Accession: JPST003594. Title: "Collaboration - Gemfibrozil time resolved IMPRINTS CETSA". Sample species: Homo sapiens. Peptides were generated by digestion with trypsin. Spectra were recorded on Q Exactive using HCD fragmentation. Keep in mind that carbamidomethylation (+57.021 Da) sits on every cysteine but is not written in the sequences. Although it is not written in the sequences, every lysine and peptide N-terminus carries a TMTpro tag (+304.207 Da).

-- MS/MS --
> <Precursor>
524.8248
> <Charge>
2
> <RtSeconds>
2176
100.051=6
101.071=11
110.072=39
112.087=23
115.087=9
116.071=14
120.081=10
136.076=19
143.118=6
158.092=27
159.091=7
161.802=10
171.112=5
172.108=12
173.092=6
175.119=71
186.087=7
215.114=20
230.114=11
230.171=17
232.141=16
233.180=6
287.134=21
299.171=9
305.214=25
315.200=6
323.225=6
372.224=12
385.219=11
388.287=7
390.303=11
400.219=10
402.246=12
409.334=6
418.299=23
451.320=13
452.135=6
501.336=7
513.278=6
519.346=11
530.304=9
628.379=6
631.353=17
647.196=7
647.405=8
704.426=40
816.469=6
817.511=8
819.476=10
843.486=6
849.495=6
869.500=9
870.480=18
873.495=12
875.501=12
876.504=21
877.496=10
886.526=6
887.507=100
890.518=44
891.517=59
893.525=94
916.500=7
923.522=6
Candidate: LTQGIGR
Confidence: 0.99
Mods: only the fixed ones
Chemical formula: C39[13C]7H82N12[15N]2O13
Calculated monoisotopic mass: 1047.6361 Da
Error: -1.0 ppm
Share of listed intensity explained: 37%
Bonds covered: 6 of 6
Protein match: E3 ubiquitin-protein ligase HUWE1 (HUWE1, Q7Z6Z7)
Stretches of unproven order: none
Fragment annotation:
175.12  y1
704.43  b4
158.09  y1-NH3
305.21  tag ion
418.30  b1
112.09  Imm-R-NH3
287.13  TQG internal
215.11  y2-NH3
631.35  y6
232.14  y2
402.25  y4
101.07  Imm-Q
390.30  a1
519.35  b2
385.22  y4-NH3
400.22  TQGI internal
299.17  QGI internal
530.30  y5
647.41  b3
817.51  b5
501.34  b2-H2O
513.28  y5-NH3